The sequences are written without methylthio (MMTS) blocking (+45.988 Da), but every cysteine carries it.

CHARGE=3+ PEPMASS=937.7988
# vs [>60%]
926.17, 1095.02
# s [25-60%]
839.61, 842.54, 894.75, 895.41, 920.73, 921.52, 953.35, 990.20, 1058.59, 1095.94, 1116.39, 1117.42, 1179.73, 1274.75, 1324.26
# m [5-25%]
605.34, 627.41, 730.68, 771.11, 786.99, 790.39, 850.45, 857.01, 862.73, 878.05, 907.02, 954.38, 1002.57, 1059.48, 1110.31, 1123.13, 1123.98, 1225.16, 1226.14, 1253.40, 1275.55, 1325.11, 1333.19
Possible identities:
- EPQVLEHHSAPSVFHYYGQPYVVK: 0.99
Chemical formula: C132H187N33O36 | Theoretical neutral mass: 2810.3816 Da | Species: Bemisia tabaci
Fragment assignments: 605.34 -> y5, 790.39 -> y7, 953.35 -> y8, 1116.39 -> y9, 1253.40 -> y10, 627.41 -> y10²⁺, 842.54 -> y14²⁺, 878.05 -> y15²⁺, 921.52 -> y16²⁺, 990.20 -> y17²⁺, 1058.59 -> y18²⁺, 1123.13 -> y19²⁺, 1179.73 -> y20²⁺, 786.99 -> y20³⁺, 894.75 -> y23³⁺, 1333.19 -> b23²⁺, 1110.31 -> b10-H2O, 1002.57 -> b17-H2O²⁺, 1095.02 -> b19-H2O²⁺, 954.38 -> y8 isotope, 1117.42 -> y9 isotope

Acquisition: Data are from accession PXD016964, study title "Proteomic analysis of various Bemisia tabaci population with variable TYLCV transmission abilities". Organism(s): Bemisia tabaci. Conditions of this sample: material: whole adult insects; medium: cotton seedlings. Cleavage enzyme: trypsin. The instrument was LTQ Orbitrap Velos. Fragment m/z values are accurate only to about 0.5.